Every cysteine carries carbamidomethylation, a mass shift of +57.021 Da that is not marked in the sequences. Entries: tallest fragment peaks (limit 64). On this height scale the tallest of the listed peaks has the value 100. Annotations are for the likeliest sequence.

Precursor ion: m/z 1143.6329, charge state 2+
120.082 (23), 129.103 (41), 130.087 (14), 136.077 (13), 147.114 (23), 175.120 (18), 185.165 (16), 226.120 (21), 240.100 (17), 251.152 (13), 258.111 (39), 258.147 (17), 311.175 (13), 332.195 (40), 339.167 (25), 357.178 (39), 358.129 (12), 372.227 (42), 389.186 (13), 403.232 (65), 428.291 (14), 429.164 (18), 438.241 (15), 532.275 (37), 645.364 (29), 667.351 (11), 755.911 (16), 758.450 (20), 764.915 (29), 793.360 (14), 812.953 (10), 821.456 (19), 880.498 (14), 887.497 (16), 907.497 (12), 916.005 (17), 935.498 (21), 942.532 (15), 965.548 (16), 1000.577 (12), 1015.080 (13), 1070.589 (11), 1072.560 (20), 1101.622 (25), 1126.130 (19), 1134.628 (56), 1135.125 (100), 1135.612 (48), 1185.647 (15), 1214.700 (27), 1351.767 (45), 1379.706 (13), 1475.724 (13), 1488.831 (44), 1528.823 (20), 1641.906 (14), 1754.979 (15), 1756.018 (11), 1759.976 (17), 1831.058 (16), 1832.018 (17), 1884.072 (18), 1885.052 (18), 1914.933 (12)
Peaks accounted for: 1135.125 [precursor-NH3++]; 403.232 [y4]; 1134.628 [precursor-H2O++]; 1351.767 [y12]; 1488.831 [y13]; 129.103 [y1-H2O]; 332.195 [y3]; 258.111 [b2]; 357.178 [b3]; 532.275 [y5]; 645.364 [y6]; 764.915 [b14++]; 1214.700 [y11]; 1101.622 [y10]; 339.167 [b3-H2O]; 147.114 [y1]; 935.498 [b9]; 758.450 [y7]; 1528.823 [b14]; 1072.560 [b10]; 821.456 [b15++]; 258.147 [y2-NH3]; 916.005 [y17++]; 1759.976 [y16]; 240.100 [b2-H2O]; 755.911 [b14-H2O++]; 965.548 [y18++]; 887.497 [y8]; 1185.647 [b11]; 942.532 [b17++]; 1754.979 [b16]; 438.241 [b4-H2O]; 880.498 [y16++]; 1641.906 [b15]; 130.087 [y1-NH3]; 1015.080 [y19++]; 251.152 [internal LH]; 907.497 [y17-NH3++]; 1000.577 [y9]; 1070.589 [b20++]; 667.351 [b7-H2O]; 812.953 [b15-NH3++]
Top hit: EQVVAGTLHHLTLEILEAGQK (very high, 99%)
Error: +5.8 ppm; Share of listed intensity explained: 73%; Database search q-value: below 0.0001; Precursor neutral mass: 2285.251 Da; Order not fixed by the main ion series: E1-Q2, G6-L8, G19-Q20

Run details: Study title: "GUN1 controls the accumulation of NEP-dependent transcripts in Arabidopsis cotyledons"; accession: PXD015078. Biological source: Arabidopsis thaliana. Sample details: strain: Col-0; genotype: wild type; material: seedlings (cotyledons); treatment: lincomycin; time: 6 days after sowing; extract: soluble protein fraction. The proteins underwent trypsin digestion. Instrument | Q Exactive.